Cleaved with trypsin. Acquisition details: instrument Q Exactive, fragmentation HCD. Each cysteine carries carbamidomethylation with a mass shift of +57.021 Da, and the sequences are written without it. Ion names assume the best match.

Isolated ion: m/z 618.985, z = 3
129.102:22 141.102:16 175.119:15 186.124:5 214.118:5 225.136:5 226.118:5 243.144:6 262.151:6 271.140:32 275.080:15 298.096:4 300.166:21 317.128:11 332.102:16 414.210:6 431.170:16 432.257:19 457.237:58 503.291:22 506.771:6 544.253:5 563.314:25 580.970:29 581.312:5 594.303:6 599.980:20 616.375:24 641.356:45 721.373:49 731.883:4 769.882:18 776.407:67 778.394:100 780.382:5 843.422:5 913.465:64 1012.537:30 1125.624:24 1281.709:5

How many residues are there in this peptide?
Residues: 16.

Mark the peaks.
y1+	175.119
y2+	262.151
y4+	432.257
y5+	503.291
y6+	616.375
y7+	776.407
y8+	913.465
y8++	457.237
y9+	1012.537
y9++	506.771
y10+	1125.624
y10++	563.314
y12+	1281.709
y12++	641.356
y13++	721.373
y14++	778.394
y15+++	599.980
b2+	300.166
b3+	414.210
y5-H2O++	243.144
y14-NH3++	769.882
int(NC)	275.080
int(HC)	298.096
int(CGV)	317.128
int(NCG)	332.102
int(NCGV)	431.170

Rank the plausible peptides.
1. GK(gg)NCGVLVHCLAGISR [99%]